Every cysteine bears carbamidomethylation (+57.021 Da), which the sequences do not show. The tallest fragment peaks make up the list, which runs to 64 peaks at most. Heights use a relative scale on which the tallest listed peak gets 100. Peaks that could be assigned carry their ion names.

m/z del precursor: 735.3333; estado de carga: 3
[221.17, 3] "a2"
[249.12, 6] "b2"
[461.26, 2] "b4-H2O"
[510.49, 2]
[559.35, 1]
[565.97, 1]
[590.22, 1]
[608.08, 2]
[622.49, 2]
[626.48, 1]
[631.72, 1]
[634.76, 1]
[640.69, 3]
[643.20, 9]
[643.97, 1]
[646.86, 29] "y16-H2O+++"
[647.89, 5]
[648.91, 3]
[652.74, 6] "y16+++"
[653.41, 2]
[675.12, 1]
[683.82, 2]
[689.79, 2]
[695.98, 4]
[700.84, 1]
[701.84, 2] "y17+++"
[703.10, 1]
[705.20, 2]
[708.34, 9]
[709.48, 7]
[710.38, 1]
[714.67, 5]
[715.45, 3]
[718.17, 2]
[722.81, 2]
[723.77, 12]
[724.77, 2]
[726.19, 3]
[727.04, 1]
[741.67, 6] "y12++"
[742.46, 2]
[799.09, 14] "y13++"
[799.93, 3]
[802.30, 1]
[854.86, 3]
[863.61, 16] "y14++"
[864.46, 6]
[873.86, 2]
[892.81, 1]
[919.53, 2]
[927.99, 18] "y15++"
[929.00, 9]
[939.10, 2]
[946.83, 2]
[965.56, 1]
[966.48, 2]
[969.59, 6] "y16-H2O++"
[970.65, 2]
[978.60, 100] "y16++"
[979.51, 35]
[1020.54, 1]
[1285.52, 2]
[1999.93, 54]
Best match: TFTEEDWM(ox)EPEKLNAYGK
Estimated confidence: 0.99
Mods: oxidation on M8
Chemical formula: C98H142N22O34S
Theoretical neutral mass: 2202.9780 Da
Precursor mass error: +0.1 ppm
Bond coverage: 6 of 17
Neutral mass: 2202.978 Da
Order not fixed by the main ion series: W7-K18

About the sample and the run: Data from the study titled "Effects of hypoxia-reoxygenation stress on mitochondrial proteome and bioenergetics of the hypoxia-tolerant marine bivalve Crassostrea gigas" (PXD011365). The sample is from Magallana gigas. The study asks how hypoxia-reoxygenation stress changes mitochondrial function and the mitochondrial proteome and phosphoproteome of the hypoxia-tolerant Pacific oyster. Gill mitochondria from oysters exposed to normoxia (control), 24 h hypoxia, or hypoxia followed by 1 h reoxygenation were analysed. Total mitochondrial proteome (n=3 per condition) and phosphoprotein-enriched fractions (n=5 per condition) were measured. Conditions of this sample: material: gill mitochondria; extract: phosphoprotein-enriched mitochondrial proteins. Proteolysis: trypsin. Fragment tolerance: 0.5 m/z.